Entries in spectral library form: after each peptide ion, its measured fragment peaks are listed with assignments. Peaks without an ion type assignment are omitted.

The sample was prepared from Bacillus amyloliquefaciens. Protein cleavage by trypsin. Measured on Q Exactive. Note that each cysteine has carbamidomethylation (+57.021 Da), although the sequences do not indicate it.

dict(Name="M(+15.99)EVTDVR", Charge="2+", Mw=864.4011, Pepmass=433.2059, mass_to_charge=[102.055,158.092,173.128,175.119,183.113,201.123,213.086,249.090,257.161,259.074,274.187,277.084,312.156,316.151,376.152,389.212,401.210,490.261,528.228,589.330,700.366,701.350,718.370], abundance=[0.045,0.053,0.039,0.178,0.030,0.033,0.038,0.130,0.058,0.058,1.000,0.120,0.073,0.014,0.060,0.104,0.058,0.273,0.073,0.272,0.052,0.013,0.104], ion=["Imm-E","y1-NH3","internal VT-CO","y1","internal VT-H2O","internal VT","b2-CH4SO","a2","y2-NH3","b2-H2O","y2","b2","b3-CH4SO","internal VTD","b3","y3","prec-CH4SO(2+)","y4","b5-CH4SO","y5","y6-H2O","y6-NH3","y6"])
Estimated confidence: 0.99